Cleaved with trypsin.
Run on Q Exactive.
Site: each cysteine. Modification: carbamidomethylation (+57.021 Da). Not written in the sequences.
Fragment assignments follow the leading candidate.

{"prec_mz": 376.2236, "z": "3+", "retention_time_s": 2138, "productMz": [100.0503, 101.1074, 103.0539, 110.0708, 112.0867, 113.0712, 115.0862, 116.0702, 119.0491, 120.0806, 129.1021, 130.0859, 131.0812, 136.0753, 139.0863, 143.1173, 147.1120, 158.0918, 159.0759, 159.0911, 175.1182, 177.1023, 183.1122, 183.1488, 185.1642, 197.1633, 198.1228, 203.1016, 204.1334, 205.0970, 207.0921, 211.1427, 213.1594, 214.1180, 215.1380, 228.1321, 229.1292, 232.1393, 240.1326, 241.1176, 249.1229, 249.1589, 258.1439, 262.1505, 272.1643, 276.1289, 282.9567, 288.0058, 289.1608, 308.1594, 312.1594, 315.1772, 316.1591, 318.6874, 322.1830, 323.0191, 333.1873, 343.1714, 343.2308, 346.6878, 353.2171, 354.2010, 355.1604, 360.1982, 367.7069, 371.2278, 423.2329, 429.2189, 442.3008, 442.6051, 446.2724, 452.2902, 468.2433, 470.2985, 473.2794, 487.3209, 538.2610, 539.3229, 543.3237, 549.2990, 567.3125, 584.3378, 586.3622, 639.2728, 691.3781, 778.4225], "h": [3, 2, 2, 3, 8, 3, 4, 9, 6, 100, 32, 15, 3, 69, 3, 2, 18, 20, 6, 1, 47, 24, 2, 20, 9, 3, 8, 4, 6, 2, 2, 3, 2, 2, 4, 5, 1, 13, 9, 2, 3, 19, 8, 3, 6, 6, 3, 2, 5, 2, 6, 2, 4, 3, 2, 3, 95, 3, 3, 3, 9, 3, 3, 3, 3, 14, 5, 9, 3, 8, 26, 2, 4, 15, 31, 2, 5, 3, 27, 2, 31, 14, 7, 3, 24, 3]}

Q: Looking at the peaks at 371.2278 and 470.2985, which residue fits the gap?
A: The gap amounts to 99.0707; the matching residue is valine (V) at residue mass 99.0684.

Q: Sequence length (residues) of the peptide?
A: 10 amino acid residues.

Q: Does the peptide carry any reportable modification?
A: Nope.

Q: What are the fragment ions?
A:
y1 +R: 175.1182
y2 +G: 232.1393
y3 +T: 333.1873
y4 +I: 446.2724
y5 +P: 543.3237
y5^2: 272.1643
b2 +KE: 258.1439
b3 +L: 371.2278
b4 +V: 470.2985
b5 +N: 584.3378
y1-17: 158.0918
y3-18: 315.1772
y3-17: 316.1591
b2-18: 240.1326
b2-17: 241.1176
b3-18: 353.2171
b3-17: 354.2010
b4-18: 452.2902
b5-17: 567.3125
a1: 101.1074
a3: 343.2308
a4: 442.3008
imm R-17: 112.0867

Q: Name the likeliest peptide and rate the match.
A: KELVNPITGR
Probability: 99%

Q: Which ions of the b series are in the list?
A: b2, b3, b4 and b5.